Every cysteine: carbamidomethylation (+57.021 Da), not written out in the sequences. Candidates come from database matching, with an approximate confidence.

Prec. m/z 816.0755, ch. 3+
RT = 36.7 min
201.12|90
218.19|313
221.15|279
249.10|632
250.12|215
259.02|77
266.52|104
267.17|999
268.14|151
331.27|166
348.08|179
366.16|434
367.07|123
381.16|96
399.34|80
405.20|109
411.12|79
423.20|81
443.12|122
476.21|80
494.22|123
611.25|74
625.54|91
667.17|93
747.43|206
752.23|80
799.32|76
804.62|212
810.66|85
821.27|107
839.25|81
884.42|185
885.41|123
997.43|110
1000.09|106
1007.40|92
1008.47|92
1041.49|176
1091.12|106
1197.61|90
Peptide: EHVGAEESPALEAELHSETVIAK (99%)
Chemical formula: C105H168N28O39 | Calculated monoisotopic mass: 2445.2023 Da | Explained intensity: 76% | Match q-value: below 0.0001 | Observed mass: 2445.205 Da | Order not fixed by the main ion series: E1-H2, P9-A10, L11-E12, A13-E14, S17-V20, A22-K23
Peaks accounted for: 201.12 -> y2-NH3, 218.19 -> y2, 249.10 -> b2-H2O, 267.17 -> b2, 331.27 -> y3, 348.08 -> b3-H2O, 366.16 -> b3, 367.07 -> b3+i, 405.20 -> b4-H2O, 411.12 -> b8-H2O^2, 423.20 -> b4, 443.12 -> y12^3 or y8^2, 476.21 -> b5-H2O, 494.22 -> b5, 625.54 -> b12^2, 747.43 -> y7, 752.23 -> b7, 804.62 -> y15^2, 821.27 -> b8-H2O, 884.42 -> y8, 885.41 -> y8+i, 997.43 -> y9, 1000.09 -> b19-H2O^2, 1007.40 -> b10, 1041.49 -> y20^2, 1197.61 -> y11

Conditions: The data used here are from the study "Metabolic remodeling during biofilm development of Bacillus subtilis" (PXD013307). The sample analysed here came from Bacillus subtilis subsp. subtilis NCIB 3610 = ATCC 6051 = DSM 10. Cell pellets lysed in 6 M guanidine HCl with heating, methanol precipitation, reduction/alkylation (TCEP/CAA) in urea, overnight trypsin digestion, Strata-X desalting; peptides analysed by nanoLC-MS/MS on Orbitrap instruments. The peptides result from digestion with trypsin. Precursors were fragmented using HCD. Fragment m/z values are accurate only to about 0.5.